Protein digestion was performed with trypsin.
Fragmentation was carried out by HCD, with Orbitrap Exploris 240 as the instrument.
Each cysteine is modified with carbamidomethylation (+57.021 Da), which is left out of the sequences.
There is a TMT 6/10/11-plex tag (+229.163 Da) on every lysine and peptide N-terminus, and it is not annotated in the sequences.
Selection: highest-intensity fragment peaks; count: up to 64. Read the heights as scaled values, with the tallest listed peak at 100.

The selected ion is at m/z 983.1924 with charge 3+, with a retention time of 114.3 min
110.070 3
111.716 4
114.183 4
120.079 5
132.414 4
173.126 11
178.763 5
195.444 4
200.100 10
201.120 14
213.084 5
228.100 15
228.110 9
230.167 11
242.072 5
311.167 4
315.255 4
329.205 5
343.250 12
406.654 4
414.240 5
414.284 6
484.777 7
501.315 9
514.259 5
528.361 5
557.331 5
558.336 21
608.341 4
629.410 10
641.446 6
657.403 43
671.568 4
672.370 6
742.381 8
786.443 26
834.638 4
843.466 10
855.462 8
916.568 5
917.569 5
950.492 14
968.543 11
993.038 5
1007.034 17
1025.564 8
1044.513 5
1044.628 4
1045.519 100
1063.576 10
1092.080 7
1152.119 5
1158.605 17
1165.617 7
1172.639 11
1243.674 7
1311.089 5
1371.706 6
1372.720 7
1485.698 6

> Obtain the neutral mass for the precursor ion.
Multiplying (m/z − 1.00728) by 3 gives a neutral mass of 2946.555 Da.

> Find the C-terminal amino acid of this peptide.
Serine (S).

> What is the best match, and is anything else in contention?
LASGVEGSDIPDDGKLIGFAQLSIS
Assignment confidence: 99%

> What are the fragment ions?
120.079 imm F | 200.100 AQ internal | 201.120 y2-H2O | 213.084 PD internal | 230.167 cleaved tag | 315.255 a1 | 343.250 b1 | 414.284 b2 | 501.315 b3 | 528.361 GKL internal | 558.336 b4 | 629.410 a5 | 641.446 GKLI internal | 657.403 b5 | 742.381 PDDGK internal | 786.443 b6 | 843.466 b7 | 855.462 PDDGKL internal | 950.492 b15(2+) | 1007.034 b16(2+) | 1045.519 b9 | 1063.576 b17(2+) | 1092.080 b18(2+) | 1158.605 b10 | 1165.617 b19(2+) | 1485.698 b13